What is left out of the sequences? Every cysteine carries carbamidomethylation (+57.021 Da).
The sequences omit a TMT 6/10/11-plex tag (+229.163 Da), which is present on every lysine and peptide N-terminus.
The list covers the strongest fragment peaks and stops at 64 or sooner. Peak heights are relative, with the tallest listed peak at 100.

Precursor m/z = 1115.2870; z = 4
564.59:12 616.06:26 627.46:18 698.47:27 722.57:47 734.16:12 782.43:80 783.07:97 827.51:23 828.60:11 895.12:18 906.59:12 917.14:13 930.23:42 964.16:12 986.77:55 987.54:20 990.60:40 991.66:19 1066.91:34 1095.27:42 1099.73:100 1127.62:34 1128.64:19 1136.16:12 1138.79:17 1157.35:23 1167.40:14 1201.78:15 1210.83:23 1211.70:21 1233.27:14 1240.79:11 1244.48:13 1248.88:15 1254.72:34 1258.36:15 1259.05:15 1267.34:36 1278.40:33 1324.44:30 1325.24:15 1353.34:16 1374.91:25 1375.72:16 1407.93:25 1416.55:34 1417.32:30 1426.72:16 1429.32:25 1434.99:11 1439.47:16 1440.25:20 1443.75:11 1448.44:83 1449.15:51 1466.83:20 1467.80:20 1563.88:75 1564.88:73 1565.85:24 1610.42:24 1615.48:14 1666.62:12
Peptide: NSTIRPGCDVNPSCALCGSGSINTM[+15.9949]PPEIHYEAPLLER [near certain, 99%]
PTMs: oxidation on M25
Molecular formula: C184[13C]4H302N53[15N]O63S4
Matched intensity: 64%
Bonds covered: 21 of 37
From protein: KAT8 regulatory NSL complex subunit 1 (KANSL1, Q7Z3B3)
Precursor neutral mass: 4457.119 Da
Order not fixed by the main ion series: N1-D9, V10-N11, P12-S13, C14-A15, P27-E28, P34-R38
Fragment ions:
* 564.59 = y9++
* 616.06 = b9++
* 627.46 = y5
* 698.47 = y6
* 722.57 = b11++
* 734.16 = y12++
* 782.43 = y13++
* 827.51 = y7
* 828.60 = y7 iso1
* 906.59 = y15++
* 930.23 = b15++
* 986.77 = b16++
* 990.60 = y8
* 991.66 = y8 iso1
* 1066.91 = b17++
* 1095.27 = b18++
* 1127.62 = y9
* 1128.64 = y9 iso1
* 1138.79 = b19++
* 1167.40 = b20++
* 1201.78 = b21-H2O++
* 1210.83 = b21++
* 1240.79 = y10
* 1244.48 = y22++
* 1254.72 = b32+++
* 1258.36 = b22-H2O++
* 1267.34 = b22++
* 1278.40 = b33+++
* 1324.44 = b23++
* 1374.91 = b24++
* 1416.55 = y25++
* 1426.72 = b11-NH3
* 1443.75 = b11
* 1448.44 = b25++
* 1466.83 = y12
* 1467.80 = y12 iso1
* 1563.88 = y13
* 1564.88 = y13 iso1
* 1666.62 = b29++

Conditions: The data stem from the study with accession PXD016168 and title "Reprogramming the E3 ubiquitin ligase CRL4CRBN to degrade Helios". The sample was taken from Homo sapiens. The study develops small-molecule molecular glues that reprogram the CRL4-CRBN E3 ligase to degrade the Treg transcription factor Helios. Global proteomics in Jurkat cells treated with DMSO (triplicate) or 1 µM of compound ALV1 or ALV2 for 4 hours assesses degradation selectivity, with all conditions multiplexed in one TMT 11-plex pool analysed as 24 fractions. Sample conditions: run type: fraction series; strain: Jurkat; material: cells; health: T-cell acute lymphoblastic leukemia cell line; time: 4 hours; tmt channels: vehicle (DMSO) x3, ALV1 1 µM, ALV2 1 µM; fraction: 8. Proteolysis was carried out with trypsin. Which instrument and fragmentation? Orbitrap Fusion Lumos and CID. Low-resolution MS/MS; allow 0.5 m/z on fragment masses.